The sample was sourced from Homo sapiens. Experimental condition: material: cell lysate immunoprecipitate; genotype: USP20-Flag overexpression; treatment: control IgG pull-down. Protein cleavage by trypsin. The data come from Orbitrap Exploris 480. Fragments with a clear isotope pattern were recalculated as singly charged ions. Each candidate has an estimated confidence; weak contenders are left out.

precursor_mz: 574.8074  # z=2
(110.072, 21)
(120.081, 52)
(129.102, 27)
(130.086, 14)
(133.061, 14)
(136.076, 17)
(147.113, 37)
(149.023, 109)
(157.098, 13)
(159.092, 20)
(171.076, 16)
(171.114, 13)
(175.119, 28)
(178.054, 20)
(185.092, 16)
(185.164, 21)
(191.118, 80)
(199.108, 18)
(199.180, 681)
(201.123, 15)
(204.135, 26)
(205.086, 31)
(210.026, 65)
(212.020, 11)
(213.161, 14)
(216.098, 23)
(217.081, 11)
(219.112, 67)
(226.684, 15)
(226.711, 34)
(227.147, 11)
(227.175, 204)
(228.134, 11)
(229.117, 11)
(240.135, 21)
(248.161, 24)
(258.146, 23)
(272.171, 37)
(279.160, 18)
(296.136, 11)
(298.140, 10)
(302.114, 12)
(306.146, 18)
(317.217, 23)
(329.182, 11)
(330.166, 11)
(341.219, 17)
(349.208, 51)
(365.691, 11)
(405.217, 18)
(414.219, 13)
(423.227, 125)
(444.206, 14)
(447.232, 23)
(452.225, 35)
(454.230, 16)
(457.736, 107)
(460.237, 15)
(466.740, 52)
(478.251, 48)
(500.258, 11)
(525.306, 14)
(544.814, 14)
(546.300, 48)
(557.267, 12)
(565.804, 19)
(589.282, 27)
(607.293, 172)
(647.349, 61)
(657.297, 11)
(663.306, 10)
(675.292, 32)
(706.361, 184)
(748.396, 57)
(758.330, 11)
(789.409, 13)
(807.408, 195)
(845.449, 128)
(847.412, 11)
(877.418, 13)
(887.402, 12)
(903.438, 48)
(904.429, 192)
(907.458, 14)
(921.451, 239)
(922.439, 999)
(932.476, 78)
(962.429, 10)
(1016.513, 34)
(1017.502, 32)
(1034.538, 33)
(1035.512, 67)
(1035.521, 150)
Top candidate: LLN(deam)TVEETTK
Match probability: 80%
Next best: LLNTVEETTK as its M+1 isotope (15%)
Protein match: Kinesin-like protein KIF11 (KIF11, P52732)
Position in protein: 499-508
Organism: Homo sapiens
Neutral mass: 1147.600 Da
Peak identities for the leading candidate: 922.439 = y8; 199.180 = a2; 227.175 = b2; 807.408 = y7; 904.429 = y8-H2O; 706.361 = y6; 607.293 = y5; 1035.521 = y9; 349.208 = y3; 478.251 = y4; 147.113 = y1; 1017.502 = y9-H2O; 589.282 = y5-H2O; 129.102 = y1-H2O; 248.161 = y2; 565.804 = precursor-H2O(2+); 460.237 = y4-H2O; 201.123 = int. TV; 130.086 = y1-NH3; 229.117 = int. LN(deam); 217.081 = int. N(deam)T; 330.166 = int. LN(deam)T